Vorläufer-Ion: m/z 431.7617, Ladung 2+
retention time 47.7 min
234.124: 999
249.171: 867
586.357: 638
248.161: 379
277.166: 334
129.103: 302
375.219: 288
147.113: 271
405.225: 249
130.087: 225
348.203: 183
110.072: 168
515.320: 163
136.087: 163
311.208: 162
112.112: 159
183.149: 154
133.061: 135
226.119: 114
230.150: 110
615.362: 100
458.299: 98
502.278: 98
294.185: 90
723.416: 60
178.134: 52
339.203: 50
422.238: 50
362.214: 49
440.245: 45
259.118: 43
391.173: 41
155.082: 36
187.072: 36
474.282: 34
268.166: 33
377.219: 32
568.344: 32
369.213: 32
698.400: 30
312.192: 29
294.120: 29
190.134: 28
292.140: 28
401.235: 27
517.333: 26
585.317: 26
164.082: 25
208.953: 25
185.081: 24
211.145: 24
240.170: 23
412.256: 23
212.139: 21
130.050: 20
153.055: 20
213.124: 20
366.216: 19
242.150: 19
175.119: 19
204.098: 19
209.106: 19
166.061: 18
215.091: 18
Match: (+26.02)-IHAGPITK
Confidence: good
Explained intensity: 66%
Cleavages seen: 7 of 7
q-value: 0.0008
From protein: 26S proteasome regulatory subunit 10B (PSMC6, P62333)
Taxon: Homo sapiens
Stretches of unproven order: none
Explained peaks: 110.072 -> immonium H, 112.112 -> a1, 129.103 -> y1-H2O, 130.087 -> y1-NH3, 147.113 -> y1, 155.082 -> int GP, 183.149 -> int PI-CO, 209.106 -> int HA, 211.145 -> int PI, 226.119 -> int AGP, 230.150 -> y2-H2O, 248.161 -> y2, 249.171 -> a2, 268.166 -> int GPI, 277.166 -> b2, 312.192 -> int PIT, 339.203 -> int AGPI, 348.203 -> b3, 362.214 -> y7^2, 369.213 -> int GPIT, 405.225 -> b4, 458.299 -> y4, 474.282 -> a5, 502.278 -> b5, 515.320 -> y5, 568.344 -> y6-H2O, 586.357 -> y6, 615.362 -> b6, 698.400 -> b7-H2O, 723.416 -> y7

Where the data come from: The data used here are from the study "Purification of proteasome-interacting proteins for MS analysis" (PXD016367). Organism(s): Homo sapiens. Recorded for this sample: strain: HCT116; material: cells; genotype: PSMD6-EGFP-3xFLAG knock-in (homozygous); treatment: formaldehyde cross-linking 0.2%; extract: anti-FLAG pull-down, FLAG peptide elution. enzyme=trypsin. Fragmentation was carried out by HCD, with Q Exactive as the instrument.